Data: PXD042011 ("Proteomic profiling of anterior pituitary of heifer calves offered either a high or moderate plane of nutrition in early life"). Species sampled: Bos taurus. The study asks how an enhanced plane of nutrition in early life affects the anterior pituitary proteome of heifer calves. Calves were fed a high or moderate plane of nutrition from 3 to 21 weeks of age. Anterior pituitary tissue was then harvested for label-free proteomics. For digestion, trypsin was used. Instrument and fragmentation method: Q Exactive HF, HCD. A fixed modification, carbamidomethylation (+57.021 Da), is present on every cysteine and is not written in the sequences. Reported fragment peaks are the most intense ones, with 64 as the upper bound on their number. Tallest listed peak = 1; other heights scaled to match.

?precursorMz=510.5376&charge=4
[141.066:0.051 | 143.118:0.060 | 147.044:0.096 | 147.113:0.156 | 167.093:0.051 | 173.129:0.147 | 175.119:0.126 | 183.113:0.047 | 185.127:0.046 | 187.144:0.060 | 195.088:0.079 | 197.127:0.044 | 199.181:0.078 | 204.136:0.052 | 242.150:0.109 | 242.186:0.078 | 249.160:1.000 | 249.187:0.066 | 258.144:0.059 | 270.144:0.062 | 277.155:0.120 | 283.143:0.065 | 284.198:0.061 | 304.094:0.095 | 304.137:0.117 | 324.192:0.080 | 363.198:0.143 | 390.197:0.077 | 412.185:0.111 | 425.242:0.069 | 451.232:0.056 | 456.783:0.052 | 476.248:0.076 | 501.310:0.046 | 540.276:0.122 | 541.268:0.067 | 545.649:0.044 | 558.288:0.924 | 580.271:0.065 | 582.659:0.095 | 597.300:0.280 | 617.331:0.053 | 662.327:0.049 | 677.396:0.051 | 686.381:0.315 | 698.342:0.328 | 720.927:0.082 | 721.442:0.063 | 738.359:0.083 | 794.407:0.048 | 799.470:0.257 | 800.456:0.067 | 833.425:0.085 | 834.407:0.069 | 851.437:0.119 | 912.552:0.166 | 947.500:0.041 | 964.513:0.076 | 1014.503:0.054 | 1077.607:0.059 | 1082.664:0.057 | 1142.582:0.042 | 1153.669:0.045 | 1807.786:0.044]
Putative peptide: YLQGHSSIAGLLLKPANEK
Assignment confidence: high, 99%
Also possible: none
PTMs: none
Elemental formula: C92H151N25O27
Theoretical neutral mass: 2038.1211 Da
Mass error: +0.1 ppm
From protein: Plectin (PLEC, A0A3Q1MRS3)
Neutral mass: 2038.121 Da
Peaks accounted for: 147.113 = y1, 390.197 = y3, 558.288 = y5, 686.381 = y6, 799.470 = y7, 912.552 = y8, 456.783 = y8(2+), 1082.664 = y10, 720.927 = y14(2+), 545.649 = y16(3+), 277.155 = b2, 1014.503 = b10, 258.144 = y2-H2O, 540.276 = y5-H2O, 541.268 = y5-NH3, 249.160 = a2, 167.093 = internal GH-CO, 185.127 = internal IA, 195.088 = internal GH, 242.150 = internal LQ, 242.186 = internal LK, 283.143 = internal PAN, 284.198 = internal GLL, 412.185 = internal PANE